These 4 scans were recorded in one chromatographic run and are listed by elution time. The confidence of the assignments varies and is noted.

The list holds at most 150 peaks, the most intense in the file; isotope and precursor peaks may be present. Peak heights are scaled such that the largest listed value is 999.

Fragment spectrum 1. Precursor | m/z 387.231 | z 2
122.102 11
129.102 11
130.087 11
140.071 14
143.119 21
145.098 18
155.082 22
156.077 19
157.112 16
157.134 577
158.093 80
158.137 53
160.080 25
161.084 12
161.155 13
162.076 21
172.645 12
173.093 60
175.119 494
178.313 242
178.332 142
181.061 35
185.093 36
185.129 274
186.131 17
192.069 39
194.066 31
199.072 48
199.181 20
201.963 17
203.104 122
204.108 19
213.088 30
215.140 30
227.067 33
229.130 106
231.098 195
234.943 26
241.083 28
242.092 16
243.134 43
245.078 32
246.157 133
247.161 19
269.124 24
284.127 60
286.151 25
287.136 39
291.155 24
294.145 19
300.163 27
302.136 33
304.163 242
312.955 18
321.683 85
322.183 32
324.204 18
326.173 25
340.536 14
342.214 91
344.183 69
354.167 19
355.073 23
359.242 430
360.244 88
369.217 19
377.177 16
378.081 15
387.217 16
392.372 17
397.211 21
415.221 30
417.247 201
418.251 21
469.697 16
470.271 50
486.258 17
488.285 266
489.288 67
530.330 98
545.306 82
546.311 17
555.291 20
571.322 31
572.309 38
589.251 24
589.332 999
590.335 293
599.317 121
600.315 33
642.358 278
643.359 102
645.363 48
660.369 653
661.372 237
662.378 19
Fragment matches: 175.119 -> y1 +R | 246.157 -> y2 +A | 359.242 -> y3 +L | 488.285 -> y4 +E | 589.332 -> y5 +T | 660.369 -> y6 +A | 185.129 -> b2 +LA | 415.221 -> b4 +TE | 158.093 -> y1-NH3 | 229.130 -> y2-NH3 | 342.214 -> y3-NH3 | 470.271 -> y4-H2O | 571.322 -> y5-H2O | 572.309 -> y5-NH3 | 642.358 -> y6-H2O | 321.683 -> y6-H2O(2+) | 397.211 -> b4-H2O | 157.134 -> a2 | 145.098 -> internal AT-CO | 155.082 -> internal AT-H2O | 173.093 -> internal AT | 203.104 -> internal TE-CO | 213.088 -> internal TE-H2O | 215.140 -> internal EL-CO | 231.098 -> internal TE | 243.134 -> internal EL | 284.127 -> internal ATE-H2O | 302.136 -> internal ATE | 326.173 -> internal TEL-H2O | 344.183 -> internal TEL | 158.137 -> a2 isotope | 186.131 -> b2 isotope | 204.108 -> internal TE-CO isotope | 247.161 -> y2 isotope | 322.183 -> y6-H2O(2+) isotope | 360.244 -> y3 isotope | 489.288 -> y4 isotope | 590.335 -> y5 isotope | 643.359 -> y6-H2O isotope | 661.372 -> y6 isotope | 662.378 -> y6 2nd isotope
Best candidate: LATELAR
Conf.: strong

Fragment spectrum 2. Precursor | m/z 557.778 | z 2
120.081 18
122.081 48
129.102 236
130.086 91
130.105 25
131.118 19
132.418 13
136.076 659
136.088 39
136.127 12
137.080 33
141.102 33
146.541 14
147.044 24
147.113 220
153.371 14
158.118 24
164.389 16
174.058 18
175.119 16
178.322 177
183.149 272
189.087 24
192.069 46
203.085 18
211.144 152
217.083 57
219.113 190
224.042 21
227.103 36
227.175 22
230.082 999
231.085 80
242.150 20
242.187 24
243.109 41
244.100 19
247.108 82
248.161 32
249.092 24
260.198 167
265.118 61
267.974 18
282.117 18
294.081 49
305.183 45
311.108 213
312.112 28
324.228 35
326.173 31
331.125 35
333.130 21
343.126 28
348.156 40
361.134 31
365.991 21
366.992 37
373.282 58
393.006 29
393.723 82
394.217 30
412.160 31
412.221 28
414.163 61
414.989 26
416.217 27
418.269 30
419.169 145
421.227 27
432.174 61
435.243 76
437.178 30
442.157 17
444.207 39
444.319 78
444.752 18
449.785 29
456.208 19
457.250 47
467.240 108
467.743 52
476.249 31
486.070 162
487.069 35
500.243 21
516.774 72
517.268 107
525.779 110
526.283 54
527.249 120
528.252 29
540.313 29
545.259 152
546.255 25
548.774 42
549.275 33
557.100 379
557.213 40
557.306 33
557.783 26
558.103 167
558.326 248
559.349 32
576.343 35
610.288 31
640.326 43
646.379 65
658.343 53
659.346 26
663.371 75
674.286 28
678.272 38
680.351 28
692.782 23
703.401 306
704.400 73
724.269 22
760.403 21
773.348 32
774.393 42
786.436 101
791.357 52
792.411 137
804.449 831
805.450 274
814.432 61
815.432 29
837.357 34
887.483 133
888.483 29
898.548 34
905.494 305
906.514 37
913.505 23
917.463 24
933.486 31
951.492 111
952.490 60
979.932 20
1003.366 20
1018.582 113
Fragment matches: 147.113 -> y1 +K | 260.198 -> y2 +L | 703.401 -> y6 | 804.449 -> y7 +T | 951.492 -> y8 +M(ox) | 476.249 -> y8(2+) | 311.108 -> b2 +YM(ox) | 412.160 -> b3 +T | 129.102 -> y1-H2O | 130.086 -> y1-NH3 | 242.187 -> y2-H2O | 786.436 -> y7-H2O | 393.723 -> y7-H2O(2+) | 394.217 -> y7-NH3(2+) | 887.483 -> y8-CH4SO | 933.486 -> y8-H2O | 467.240 -> y8-H2O(2+) | 247.108 -> b2-CH4SO | 348.156 -> b3-CH4SO | 791.357 -> b7-CH4SO | 837.357 -> b7-H2O | 525.779 -> precursor-CH4SO(2+) | 548.774 -> precursor-H2O(2+) | 416.217 -> internal TSIN | 136.076 -> imm(Y) | 130.105 -> y1-H2O isotope | 137.080 -> imm(Y) isotope | 312.112 -> b2 isotope | 467.743 -> y8-H2O(2+) isotope | 526.283 -> precursor-CH4SO(2+) isotope | 549.275 -> precursor-H2O(2+) isotope | 704.400 -> y6 isotope | 805.450 -> y7 isotope | 888.483 -> y8-CH4SO isotope | 952.490 -> y8 isotope
Best candidate: YM(ox)TSINELK
Conf.: moderate

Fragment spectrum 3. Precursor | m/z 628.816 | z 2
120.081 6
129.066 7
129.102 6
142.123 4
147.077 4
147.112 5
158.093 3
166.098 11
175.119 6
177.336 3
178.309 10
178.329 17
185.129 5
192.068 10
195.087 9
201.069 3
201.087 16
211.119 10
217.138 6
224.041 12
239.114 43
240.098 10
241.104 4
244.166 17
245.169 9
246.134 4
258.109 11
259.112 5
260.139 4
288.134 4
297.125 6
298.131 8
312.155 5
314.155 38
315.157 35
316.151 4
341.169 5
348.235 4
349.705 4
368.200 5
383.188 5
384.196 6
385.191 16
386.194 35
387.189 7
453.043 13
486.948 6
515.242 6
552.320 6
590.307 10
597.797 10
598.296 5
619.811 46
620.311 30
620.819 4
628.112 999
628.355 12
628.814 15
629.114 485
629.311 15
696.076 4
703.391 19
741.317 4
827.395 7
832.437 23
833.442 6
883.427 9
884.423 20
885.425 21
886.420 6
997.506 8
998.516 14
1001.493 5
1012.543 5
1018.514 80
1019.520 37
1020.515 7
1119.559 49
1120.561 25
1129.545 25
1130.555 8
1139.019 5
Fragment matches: 175.119 -> y1 +R | 590.307 -> y5 | 703.391 -> y6 +I | 832.437 -> y7 +E | 1018.514 -> y8 +W | 1119.559 -> y9 +T | 239.114 -> b2 +HT | 158.093 -> y1-NH3 | 1001.493 -> y8-NH3 | 211.119 -> a2 | 619.811 -> precursor-H2O(2+) | 628.814 -> precursor(2+) | 620.311 -> precursor-H2O(2+) isotope | 629.311 -> precursor(2+) isotope | 833.442 -> y7 isotope | 1019.520 -> y8 isotope | 1020.515 -> y8 2nd isotope | 1120.561 -> y9 isotope
Best candidate: HTWEINMLGR
Conf.: very strong

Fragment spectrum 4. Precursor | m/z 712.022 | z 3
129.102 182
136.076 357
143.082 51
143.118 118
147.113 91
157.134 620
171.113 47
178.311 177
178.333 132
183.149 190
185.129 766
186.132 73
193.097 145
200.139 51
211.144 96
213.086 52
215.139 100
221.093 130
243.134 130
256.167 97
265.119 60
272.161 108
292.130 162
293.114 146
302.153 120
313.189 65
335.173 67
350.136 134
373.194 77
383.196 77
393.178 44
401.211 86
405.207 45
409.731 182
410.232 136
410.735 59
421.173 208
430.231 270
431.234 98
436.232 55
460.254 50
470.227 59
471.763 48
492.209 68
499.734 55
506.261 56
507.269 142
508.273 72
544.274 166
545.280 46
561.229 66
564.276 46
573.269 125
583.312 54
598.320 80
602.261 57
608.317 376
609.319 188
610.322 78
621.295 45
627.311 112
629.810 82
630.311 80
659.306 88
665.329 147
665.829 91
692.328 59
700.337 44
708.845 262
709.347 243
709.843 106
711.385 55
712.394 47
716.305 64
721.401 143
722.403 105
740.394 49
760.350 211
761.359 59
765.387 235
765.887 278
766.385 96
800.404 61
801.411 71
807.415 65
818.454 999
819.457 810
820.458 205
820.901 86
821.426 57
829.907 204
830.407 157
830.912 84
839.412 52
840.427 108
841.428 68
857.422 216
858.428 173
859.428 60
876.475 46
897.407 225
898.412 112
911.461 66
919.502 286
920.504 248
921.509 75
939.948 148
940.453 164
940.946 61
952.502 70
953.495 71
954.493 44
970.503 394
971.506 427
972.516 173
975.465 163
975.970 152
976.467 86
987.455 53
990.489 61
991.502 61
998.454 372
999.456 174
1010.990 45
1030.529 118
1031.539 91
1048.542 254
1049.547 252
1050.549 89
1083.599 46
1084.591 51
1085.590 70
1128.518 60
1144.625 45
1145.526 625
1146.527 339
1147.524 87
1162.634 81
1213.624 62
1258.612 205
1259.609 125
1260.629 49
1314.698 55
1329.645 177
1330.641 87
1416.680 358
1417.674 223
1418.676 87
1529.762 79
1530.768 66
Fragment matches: -
Best candidate: no confident match
Several fragments fit a peptide of similar m/z: GLMAKPDGSIIETPITANFR, 3+, precursor 711.05. Ions: 171.113 -> b2 | 302.153 -> b3 | 373.194 -> b4 | 436.232 -> y3 | 507.269 -> y4 | 608.317 -> y5 | 721.401 -> y6 | 818.454 -> y7 | 857.422 -> b9 | 919.502 -> y8 | 970.503 -> b10 | 1048.542 -> y9

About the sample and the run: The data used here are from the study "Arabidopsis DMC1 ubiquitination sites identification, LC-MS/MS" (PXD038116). The study asks how the meiotic recombinase DMC1 of Arabidopsis is ubiquitinated and degraded. Recombinant DMC1 expressed in and purified from E. coli was ubiquitinated in vitro and analysed by LC-MS/MS to map ubiquitinated lysines. In vitro ubiquitinated recombinant DMC1 reduced with DTT, alkylated with acrylamide, FASP trypsin digestion; nanoLC (EASY-nLC 1200, C18) on Orbitrap Fusion Lumos, data-dependent HCD MS/MS. Experimental condition: organism: Arabidopsis thaliana; material: recombinant DMC1 protein purified from Escherichia coli; treatment: in vitro ubiquitination assay. Protease used: trypsin. For these measurements the instrument was Orbitrap Fusion Lumos.